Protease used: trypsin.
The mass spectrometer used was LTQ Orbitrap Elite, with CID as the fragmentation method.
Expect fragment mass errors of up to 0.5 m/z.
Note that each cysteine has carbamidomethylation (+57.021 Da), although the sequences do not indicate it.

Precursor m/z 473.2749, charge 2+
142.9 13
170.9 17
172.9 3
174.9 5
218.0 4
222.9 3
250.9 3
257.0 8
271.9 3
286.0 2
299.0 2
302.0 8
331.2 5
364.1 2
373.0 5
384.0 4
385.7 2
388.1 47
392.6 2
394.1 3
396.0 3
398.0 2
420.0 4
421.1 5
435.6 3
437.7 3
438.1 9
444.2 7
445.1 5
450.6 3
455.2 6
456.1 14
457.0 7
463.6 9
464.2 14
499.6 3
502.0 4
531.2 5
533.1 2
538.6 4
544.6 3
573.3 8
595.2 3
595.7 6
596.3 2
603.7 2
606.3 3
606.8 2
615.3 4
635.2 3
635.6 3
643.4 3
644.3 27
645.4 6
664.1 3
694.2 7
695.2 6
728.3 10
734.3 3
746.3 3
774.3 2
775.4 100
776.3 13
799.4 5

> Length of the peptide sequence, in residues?
Peptide length = 9 residues.

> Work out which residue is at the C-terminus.
Residue: lysine (K).

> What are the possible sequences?
1. AVMAELLAK [99%]

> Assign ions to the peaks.
* 331.2 = y3
* 444.2 = y4
* 573.3 = y5
* 644.3 = y6
* 775.4 = y7
* 388.1 = y7 2+
* 438.1 = y8 2+
* 170.9 = b2
* 302.0 = b3
* 615.3 = b6
* 728.3 = b7
* 799.4 = b8
* 142.9 = a2
* 464.2 = p-H2O 2+
* 645.4 = y6 isotope
* 776.3 = y7 isotope

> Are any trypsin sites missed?
No, none.